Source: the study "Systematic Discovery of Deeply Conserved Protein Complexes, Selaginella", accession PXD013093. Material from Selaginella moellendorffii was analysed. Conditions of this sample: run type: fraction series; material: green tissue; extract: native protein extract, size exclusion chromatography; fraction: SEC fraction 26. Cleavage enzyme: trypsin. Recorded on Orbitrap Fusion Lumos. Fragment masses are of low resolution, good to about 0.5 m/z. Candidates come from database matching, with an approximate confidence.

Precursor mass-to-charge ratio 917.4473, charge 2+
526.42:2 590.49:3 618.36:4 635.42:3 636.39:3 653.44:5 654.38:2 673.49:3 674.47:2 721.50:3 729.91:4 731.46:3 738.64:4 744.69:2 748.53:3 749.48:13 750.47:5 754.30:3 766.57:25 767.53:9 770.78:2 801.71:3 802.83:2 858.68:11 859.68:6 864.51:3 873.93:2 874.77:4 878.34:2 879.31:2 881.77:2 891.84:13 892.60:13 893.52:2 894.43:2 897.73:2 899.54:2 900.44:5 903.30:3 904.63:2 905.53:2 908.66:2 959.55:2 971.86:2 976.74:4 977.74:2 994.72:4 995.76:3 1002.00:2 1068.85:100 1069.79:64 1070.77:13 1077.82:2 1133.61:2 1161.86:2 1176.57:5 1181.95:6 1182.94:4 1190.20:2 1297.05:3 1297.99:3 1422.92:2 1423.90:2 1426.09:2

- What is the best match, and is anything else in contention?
  MYNEDIPIGGAFGGPPAK
Confidence: firm
Alternative assignments: none

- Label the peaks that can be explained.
  673.49 = y7, 744.69 = y8 +A, 801.71 = y9 +G, 858.68 = y10 +G, 1068.85 = y12 +PI, 1181.95 = y13 +I, 1297.05 = y14 +D, 770.78 = y16^2 +NE, 653.44 = b5, 766.57 = b6 +I, 976.74 = b8 +PI, 1161.86 = b11 +GGA, 1422.92 = b14 +FGG, 635.42 = b5-18, 748.53 = b6-18, 749.48 = b6-17, 738.64 = a6, 908.66 = precursor-18^2, 654.38 = b5+i, 674.47 = y7+i, 750.47 = b6-17+i, 767.53 = b6+i, 802.83 = y9+i, 859.68 = y10+i, 977.74 = b8+i, 1069.79 = y12+i, 1182.94 = y13+i, 1297.99 = y14+i, 1423.90 = b14+i

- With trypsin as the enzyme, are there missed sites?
  There are none.

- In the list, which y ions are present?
  y7, y8, y9, y10, y12, y13, y14 and y16.

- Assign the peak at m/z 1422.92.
  For m/z 1422.92, the assignment is b14: the first 14 residues (MYNEDIPIGGAFGG), charge 1+.

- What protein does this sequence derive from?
  FAD-binding domain-containing protein (SELMODRAFT_445903, D8SM72), residues 235 to 252.